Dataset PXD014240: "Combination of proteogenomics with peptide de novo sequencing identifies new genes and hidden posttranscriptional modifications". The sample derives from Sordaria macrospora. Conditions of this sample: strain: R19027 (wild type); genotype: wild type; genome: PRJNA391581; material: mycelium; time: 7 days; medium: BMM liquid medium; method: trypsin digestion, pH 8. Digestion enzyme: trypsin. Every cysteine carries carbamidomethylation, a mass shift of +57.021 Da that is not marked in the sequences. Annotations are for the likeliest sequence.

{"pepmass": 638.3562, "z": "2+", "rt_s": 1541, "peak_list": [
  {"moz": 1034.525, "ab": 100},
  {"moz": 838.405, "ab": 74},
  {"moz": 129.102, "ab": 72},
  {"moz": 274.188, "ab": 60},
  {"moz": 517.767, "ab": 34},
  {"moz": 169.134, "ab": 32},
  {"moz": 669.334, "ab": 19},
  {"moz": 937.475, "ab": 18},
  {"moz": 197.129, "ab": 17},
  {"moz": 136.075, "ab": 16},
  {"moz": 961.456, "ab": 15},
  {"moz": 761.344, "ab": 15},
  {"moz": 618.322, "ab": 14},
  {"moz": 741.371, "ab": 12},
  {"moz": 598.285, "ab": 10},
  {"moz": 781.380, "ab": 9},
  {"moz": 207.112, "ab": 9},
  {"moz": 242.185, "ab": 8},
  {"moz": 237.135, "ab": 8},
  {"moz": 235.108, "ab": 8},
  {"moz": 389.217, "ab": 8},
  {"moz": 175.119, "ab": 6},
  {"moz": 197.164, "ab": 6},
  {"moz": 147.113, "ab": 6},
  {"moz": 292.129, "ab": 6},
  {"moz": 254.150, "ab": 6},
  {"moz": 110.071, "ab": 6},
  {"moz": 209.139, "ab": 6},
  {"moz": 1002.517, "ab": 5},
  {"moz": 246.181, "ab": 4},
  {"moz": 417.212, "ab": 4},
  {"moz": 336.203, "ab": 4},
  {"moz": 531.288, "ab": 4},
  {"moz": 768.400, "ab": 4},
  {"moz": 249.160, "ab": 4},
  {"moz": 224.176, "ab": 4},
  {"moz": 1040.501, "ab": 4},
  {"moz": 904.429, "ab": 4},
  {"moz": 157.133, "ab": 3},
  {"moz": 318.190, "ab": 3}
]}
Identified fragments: y1 +R = 175.12, y2 +V = 274.19, y3 +D = 389.22, y5 +AA = 531.29, y6 +S = 618.32, y7 +Y = 781.38, y8 +G = 838.41, y9 +V = 937.48, y10 +P = 1034.53, y10(2+) = 517.77, b2 +KI = 242.19, b10 = 1002.52, b2-18 = 224.18, int(PV-28) = 169.13, int(PV) = 197.13, int(PVG) = 254.15, int(PVGY) = 417.21, immonium Y = 136.08
Shortlist:
1) KIPVGYSAADVR (confidence 0.99)
PTMs: none | Molecular formula: C57H94N16O17 | Monoisotopic mass: 1274.6983 Da | Matched intensity: 65% | Cleavages seen: 9 of 11 | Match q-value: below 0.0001 | Measured neutral mass: 1274.698 Da